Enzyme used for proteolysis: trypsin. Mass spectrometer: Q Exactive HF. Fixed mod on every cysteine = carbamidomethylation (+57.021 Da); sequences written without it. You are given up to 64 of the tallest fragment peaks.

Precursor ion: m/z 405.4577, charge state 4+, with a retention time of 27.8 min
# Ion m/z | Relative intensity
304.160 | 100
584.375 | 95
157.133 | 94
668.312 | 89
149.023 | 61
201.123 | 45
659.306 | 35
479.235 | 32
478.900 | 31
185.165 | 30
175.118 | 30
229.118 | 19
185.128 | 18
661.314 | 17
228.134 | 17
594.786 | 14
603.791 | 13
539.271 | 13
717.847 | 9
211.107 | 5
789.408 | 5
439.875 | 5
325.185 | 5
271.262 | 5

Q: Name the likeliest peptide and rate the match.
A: ALVEECKKELDER [0.99]

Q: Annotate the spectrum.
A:
y1: 175.12
y2: 304.16
y5: 661.31
y6: 789.41
y8(2+): 539.27
y9(2+): 603.79
y10(2+): 668.31
y11(2+): 717.85
y11(3+): 478.90
b2: 185.13
y9-H2O(2+): 594.79
y10-H2O(2+): 659.31
a2: 157.13
int VE-CO: 201.12
int VE-H2O: 211.11
int VE: 229.12
y11(3+) isotope: 479.24